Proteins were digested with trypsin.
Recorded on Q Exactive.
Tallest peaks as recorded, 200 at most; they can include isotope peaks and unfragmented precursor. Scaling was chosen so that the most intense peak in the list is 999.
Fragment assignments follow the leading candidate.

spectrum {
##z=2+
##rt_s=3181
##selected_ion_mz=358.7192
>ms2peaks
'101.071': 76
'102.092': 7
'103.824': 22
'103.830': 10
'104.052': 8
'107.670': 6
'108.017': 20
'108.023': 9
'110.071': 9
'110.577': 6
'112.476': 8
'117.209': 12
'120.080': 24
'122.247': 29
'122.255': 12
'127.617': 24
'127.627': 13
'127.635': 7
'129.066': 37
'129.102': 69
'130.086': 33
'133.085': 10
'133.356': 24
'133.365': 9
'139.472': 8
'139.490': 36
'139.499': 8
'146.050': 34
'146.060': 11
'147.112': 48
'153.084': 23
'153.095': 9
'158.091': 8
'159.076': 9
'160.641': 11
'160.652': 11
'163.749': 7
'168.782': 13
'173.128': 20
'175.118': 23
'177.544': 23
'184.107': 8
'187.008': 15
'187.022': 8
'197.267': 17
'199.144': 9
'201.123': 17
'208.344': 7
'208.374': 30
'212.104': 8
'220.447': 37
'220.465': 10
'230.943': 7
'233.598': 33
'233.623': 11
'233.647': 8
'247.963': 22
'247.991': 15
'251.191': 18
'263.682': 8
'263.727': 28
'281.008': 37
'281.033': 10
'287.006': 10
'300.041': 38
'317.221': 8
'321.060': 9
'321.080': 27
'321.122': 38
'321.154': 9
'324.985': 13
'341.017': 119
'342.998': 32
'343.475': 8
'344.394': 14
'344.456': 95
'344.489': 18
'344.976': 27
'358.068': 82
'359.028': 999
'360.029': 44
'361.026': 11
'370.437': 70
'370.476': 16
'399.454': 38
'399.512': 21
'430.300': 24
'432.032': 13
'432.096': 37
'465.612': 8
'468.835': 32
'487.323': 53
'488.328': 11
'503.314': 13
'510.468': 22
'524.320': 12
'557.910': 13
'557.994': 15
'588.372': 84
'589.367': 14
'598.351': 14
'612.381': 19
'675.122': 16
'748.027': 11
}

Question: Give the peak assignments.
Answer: 588.372 is y6, 101.071 is a2, 129.102 is y1-H2O, 487.323 is y5, 147.112 is y1, 129.066 is b2, 130.086 is y1-NH3, 430.300 is y4, 488.328 is y5 isotope, 212.104 is b3-H2O, 317.221 is y3

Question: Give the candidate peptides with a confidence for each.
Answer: GATGLGLK
P(correct): 0.99

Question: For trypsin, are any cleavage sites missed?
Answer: There are none.

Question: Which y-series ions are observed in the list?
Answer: y1, y3, y4, y5 and y6.

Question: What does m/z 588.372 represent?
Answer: Assignment for m/z 588.372: y6, i.e. the last 6 residues (TGLGLK), charge 1+.

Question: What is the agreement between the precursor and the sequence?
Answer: Against the calculated m/z of 358.7187, the error is +1.4 ppm.